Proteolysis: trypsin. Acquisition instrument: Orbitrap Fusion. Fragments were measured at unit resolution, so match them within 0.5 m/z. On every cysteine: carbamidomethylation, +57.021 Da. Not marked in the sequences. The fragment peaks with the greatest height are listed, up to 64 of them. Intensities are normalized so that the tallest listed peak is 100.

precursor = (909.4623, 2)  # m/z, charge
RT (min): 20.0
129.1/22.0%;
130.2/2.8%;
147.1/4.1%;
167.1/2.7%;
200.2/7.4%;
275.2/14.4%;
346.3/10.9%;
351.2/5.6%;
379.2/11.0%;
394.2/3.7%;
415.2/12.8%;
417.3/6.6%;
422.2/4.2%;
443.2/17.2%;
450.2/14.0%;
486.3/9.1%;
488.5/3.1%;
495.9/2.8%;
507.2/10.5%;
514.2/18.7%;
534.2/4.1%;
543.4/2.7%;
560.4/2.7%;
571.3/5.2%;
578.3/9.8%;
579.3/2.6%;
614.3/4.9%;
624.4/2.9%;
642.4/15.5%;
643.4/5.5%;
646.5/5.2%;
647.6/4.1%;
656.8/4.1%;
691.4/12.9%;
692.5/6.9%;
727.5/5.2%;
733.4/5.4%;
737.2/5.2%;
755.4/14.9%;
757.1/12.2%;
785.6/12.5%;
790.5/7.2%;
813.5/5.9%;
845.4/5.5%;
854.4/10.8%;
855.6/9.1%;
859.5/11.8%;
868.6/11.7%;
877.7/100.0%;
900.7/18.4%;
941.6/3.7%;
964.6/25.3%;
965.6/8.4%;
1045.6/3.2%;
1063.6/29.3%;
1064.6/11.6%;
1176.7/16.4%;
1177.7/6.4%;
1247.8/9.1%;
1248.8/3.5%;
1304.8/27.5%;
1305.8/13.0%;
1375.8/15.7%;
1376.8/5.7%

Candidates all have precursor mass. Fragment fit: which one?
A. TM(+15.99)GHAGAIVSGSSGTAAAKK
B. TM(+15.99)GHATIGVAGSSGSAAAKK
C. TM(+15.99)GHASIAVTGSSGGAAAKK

A, i.e. TM(+15.99)GHAGAIVSGSSGTAAAKK. b and y ion matches: 26 for A, 13 for B and 12 for C.

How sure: 0.99
Peak assignments:
ion	m/z
y10	877.7
y12	1063.6
y15	1304.8
y11	964.6
y1-H2O	129.1
b5	514.2
p-H2O(2+)	900.7
b4	443.2
y13	1176.7
y16	1375.8
b7	642.4
b8	755.4
y2	275.2
y15 M+1	1305.8
a4	415.2
y18(2+)	785.6
y17(2+)	757.1
y12 M+1	1064.6
y3	346.3
b9	854.4
y14	1247.8
a5	486.3
y11 M+1	965.6
y4	417.3
y13 M+1	1177.7
y16 M+1	1376.8
b7 M+1	643.4
y8	733.4
y7	646.5
a8	727.5
a7	614.3
y1	147.1
b10	941.6
y14 M+1	1248.8
y12-H2O	1045.6
y5	488.5